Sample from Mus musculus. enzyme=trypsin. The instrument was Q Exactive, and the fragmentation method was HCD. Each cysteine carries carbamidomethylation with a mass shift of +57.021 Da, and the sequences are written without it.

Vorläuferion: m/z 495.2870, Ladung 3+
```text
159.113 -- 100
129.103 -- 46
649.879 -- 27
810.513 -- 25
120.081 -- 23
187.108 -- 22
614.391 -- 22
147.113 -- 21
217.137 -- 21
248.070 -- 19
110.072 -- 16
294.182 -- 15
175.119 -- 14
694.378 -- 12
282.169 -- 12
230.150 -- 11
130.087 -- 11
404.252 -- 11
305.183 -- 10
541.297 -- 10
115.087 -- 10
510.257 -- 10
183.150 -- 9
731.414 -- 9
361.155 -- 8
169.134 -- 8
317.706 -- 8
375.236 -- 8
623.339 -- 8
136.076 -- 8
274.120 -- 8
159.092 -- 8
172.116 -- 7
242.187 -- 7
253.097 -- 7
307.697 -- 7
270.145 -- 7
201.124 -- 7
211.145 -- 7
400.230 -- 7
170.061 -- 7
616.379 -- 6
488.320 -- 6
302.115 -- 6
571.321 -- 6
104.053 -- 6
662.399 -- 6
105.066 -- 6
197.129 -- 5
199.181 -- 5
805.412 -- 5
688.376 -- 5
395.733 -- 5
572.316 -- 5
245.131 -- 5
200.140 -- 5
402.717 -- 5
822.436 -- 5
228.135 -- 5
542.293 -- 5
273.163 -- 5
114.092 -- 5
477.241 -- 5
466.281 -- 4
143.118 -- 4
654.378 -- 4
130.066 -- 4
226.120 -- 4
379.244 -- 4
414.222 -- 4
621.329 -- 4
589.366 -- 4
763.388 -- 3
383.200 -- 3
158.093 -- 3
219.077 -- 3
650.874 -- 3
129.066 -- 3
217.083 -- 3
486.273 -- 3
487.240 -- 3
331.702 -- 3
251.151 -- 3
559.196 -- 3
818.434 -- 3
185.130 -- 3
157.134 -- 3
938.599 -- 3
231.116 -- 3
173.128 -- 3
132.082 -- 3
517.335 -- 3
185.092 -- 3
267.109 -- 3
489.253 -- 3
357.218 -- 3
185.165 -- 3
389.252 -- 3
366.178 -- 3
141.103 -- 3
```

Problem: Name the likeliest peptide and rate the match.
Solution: KHISPVQALSEFK
Assignment confidence: firm, 98%
Other possibilities: nothing close

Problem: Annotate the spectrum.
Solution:
| m/z | ion |
|---|---|
| 110.072 | imm. H |
| 120.081 | imm. F |
| 129.103 | y1-H2O |
| 130.087 | y1-NH3 |
| 147.113 | y1 |
| 273.163 | b5-H2O++ |
| 282.169 | b5++ |
| 294.182 | y2 |
| 331.702 | b6++ |
| 379.244 | b3 |
| 395.733 | b7++ |
| 402.717 | y7-H2O++ |
| 466.281 | b4 |
| 510.257 | y4 |
| 623.339 | y5 |
| 662.399 | b6 |
| 694.378 | y6 |
| 805.412 | y7-NH3 |
| 822.436 | y7 |

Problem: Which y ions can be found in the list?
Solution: y1, y2, y4, y5, y6 and y7.

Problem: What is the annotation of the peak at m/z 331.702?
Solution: Assignment for m/z 331.702: b6++, i.e. the first 6 residues (KHISPV), charge 2+.

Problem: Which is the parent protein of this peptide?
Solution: Catenin alpha-2 (Ctnna2, Q61301), residues 936 to 948.